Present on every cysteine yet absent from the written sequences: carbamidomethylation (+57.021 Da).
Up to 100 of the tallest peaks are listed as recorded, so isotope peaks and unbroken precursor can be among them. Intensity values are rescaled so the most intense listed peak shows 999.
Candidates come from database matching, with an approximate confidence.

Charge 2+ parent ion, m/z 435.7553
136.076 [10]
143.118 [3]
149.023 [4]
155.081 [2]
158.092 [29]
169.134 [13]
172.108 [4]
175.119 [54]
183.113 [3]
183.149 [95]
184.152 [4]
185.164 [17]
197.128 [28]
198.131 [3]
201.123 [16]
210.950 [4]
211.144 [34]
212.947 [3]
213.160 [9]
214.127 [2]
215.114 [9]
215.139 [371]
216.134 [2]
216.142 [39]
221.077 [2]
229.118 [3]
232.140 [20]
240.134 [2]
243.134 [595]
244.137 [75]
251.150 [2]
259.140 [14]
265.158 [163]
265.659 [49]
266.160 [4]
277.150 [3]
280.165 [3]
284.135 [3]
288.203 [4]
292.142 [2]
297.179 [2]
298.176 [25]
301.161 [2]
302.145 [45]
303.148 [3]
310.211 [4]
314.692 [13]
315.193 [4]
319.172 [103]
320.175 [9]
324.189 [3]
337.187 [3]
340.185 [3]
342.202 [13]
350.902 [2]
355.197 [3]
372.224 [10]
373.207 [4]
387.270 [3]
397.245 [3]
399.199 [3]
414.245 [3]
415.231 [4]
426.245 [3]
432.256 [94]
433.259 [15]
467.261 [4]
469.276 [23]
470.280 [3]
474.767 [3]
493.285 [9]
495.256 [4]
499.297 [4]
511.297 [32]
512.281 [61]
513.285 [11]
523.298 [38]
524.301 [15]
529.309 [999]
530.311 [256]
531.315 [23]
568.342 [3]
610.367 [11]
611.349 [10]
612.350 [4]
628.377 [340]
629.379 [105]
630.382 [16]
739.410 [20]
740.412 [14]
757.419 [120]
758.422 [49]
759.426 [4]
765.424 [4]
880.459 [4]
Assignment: IEVPISGR
Probability correct: 0.99
Mods: none; Calculated monoisotopic mass: 869.4971 Da; Bonds covered: 7 of 7; Observed mass: 869.496 Da
Peak assignments:
158.09	y1-NH3
169.13	internal VP-CO
175.12	y1
183.11	internal IS-H2O
183.15	internal PI-CO
184.15	internal PI-CO isotope
197.13	internal VP
198.13	internal VP isotope
201.12	internal IS
211.14	internal PI
215.11	y2-NH3
215.14	a2
216.14	a2 isotope
229.12	internal EV
232.14	y2
243.13	b2
244.14	b2 isotope
265.16	y5++
265.66	y5++ isotope
266.16	y5++ 2nd isotope
280.17	internal PIS-H2O
298.18	internal PIS
301.16	y3-H2O
302.15	y3-NH3
303.15	y3-NH3 isotope
310.21	internal VPI
314.69	y6++
315.19	y6++ isotope
319.17	y3
320.18	y3 isotope
324.19	b3-H2O
342.20	b3
355.20	internal PISG
397.25	internal VPIS
414.25	y4-H2O
415.23	y4-NH3
432.26	y4
433.26	y4 isotope
511.30	y5-H2O
512.28	y5-NH3
513.29	y5-NH3 isotope
529.31	y5
530.31	y5 isotope
531.32	y5 2nd isotope
610.37	y6-H2O
611.35	y6-NH3
612.35	y6-NH3 isotope
628.38	y6
629.38	y6 isotope
630.38	y6 2nd isotope
739.41	y7-H2O
740.41	y7-H2O isotope
757.42	y7
758.42	y7 isotope
759.43	y7 2nd isotope

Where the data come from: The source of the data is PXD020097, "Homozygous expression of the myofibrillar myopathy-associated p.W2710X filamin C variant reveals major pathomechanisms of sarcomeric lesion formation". This one is from Mus musculus. Conditions of this sample: material: soleus muscle fiber sarcoplasm, laser-microdissected; extract: tryptic digest. Proteolytic enzyme: trypsin. Recorded on Q Exactive.